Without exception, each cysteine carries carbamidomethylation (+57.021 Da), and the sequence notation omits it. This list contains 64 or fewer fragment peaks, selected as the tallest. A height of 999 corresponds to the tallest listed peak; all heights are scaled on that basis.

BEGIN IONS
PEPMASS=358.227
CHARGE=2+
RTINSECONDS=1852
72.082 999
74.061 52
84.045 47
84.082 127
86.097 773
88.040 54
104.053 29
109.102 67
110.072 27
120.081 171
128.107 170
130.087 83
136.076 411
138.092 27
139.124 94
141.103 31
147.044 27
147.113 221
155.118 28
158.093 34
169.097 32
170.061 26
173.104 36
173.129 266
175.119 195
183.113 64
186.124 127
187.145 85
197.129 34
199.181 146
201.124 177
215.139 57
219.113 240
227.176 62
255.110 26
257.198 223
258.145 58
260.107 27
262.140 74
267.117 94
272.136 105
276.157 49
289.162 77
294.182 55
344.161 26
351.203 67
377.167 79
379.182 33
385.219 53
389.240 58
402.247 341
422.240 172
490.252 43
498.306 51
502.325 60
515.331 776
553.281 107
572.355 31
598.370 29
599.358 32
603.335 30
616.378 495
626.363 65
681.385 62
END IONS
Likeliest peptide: LSGGLLR
Conf.: 0.55
Other possibilities: n/a
Annotated peaks: 86.097 is imm L/I | 158.093 is y1-NH3 | 173.129 is a2 | 175.119 is y1 | 183.113 is b2-H2O | 201.124 is b2 | 258.145 is b3 | 498.306 is y5-NH3 | 515.331 is y5

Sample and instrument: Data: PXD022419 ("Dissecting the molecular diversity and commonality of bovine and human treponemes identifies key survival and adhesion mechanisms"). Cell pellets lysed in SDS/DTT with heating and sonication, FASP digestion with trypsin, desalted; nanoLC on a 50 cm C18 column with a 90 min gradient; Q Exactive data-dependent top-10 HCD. Recorded for this sample: organism: Treponema phagedenis; material: cell pellet. Digestion was done with trypsin. Spectra were acquired on Q Exactive.